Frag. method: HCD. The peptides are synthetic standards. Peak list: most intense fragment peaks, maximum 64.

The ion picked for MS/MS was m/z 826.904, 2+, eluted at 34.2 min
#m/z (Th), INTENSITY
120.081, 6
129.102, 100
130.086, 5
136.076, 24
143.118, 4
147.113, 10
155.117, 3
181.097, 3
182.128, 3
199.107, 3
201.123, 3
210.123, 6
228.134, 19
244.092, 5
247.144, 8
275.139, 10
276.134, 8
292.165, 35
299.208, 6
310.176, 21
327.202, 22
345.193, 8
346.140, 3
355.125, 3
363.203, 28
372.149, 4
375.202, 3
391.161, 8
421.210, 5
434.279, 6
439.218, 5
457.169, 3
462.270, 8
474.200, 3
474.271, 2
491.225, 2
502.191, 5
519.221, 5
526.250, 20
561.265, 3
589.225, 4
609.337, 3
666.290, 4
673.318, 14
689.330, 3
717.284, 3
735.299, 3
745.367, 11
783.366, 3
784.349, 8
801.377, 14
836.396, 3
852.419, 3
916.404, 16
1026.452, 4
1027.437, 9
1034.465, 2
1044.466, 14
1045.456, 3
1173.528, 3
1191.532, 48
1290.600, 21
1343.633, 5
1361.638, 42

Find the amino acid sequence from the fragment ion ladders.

Precursor at m/z 826.904 and 2+, hence neutral mass 1651.793 Da.

y ladder from the C-terminus, baseline water + proton = 19.018:
y1 147.113: +128.095 = K
y2 310.176: +163.063 = Y
y3 439.218: +129.042 = E
y4 526.250: +87.032 = S
y5 673.318: +147.068 = F
y6 801.377: +128.059 = Q
y7 916.404: +115.027 = D
y8 1044.466: +128.062 = Q
y9 1191.532: +147.066 = F
y10 1290.600: +99.068 = V
y11 1361.638: +71.038 = A
Between the last y ion and the whole peptide (MH+): 291.16 = a mass that would fit K + Y

b-ion ladder, read starting at the N-terminus, from a single proton (1.007):
b2 292.165: +291.158 = a mass that would fit K + Y
b3 363.203: +71.038 = A
b4 462.270: +99.067 = V
b5 609.337: +147.067 = F
b7 852.419: +243.082 = a mass that would fit D + Q, or E + N, or G + W
b ion 1343.633: +491.214 = a gap (residues unknown)
Spacing between the final b ion and MH+ minus water: 291.16 = a mass that would fit K + Y

The steps fix [gap 291.158]AVFQDQFSEYK, where a mass stands for residues that they leave open.

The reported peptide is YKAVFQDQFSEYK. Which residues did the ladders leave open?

- YK: calculated 291.158, observed 291.158
Peptide mass: 1651.788 Da (calculated).

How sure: secure, 99%
Explained peaks: F immonium (120.08) | y1-18 (129.10) | y1-17 (130.09) | Y immonium (136.08) | y1 (147.11) | int. QD (244.09) | int. VF (247.14) | b2-17 (275.14) | int. FQ (276.13) | b2 (292.17) | int. KAV (299.21) | y2 (310.18) | b3-18 (345.19) | b3 (363.20) | int. QDQ (372.15) | int. VFQ (375.20) | int. FQD (391.16) | y3-18 (421.21) | a4 (434.28) | y3 (439.22) | b4 (462.27) | int. FQDQ (519.22) | y4 (526.25) | b5 (609.34) | y5 (673.32) | y12^2 (745.37) | y6-18 (783.37) | y6-17 (784.35) | y6 (801.38) | b7 (852.42) | y7 (916.40) | y8-18 (1026.45) | y8-17 (1027.44) | y8 (1044.47) | y9-18 (1173.53) | y9 (1191.53) | y10 (1290.60) | b11 (1343.63) | y11 (1361.64)